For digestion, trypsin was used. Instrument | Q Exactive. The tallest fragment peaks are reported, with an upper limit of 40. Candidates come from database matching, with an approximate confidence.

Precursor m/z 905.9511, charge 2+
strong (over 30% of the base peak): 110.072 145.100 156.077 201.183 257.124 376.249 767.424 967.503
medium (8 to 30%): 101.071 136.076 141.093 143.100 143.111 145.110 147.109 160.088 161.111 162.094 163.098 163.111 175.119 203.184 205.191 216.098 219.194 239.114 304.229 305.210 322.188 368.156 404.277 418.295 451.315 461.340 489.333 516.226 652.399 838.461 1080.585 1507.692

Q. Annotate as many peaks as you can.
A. y(1) +H (156.077), y(2) +T (257.124), y(4) +MQ (516.226), b(1) +[iTRAQ8plex]-A (376.249), b(2) +L (489.333), b(3) +Y (652.399), b(4) +D (767.424), b(5) +A (838.461), b(6) +E (967.503), b(7) +L (1080.585), y(2)-H2O (239.114), y(3)-NH3 (368.156), a(2) (461.340), internal SQ (216.098), imm. Q (101.071), imm. H (110.072), imm. Y (136.076)

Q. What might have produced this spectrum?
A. [iTRAQ8plex]-ALYDAELSQMQTH
Match probability: 0.99
Alternative assignments: n/a

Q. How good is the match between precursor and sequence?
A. Compared with the calculated m/z (905.9510), the error amounts to +0.1 ppm.

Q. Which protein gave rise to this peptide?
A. Keratin, type II cytoskeletal 6A (KRT6A, P02538), residues 300 to 312; it is shared, with other genes numbering 2.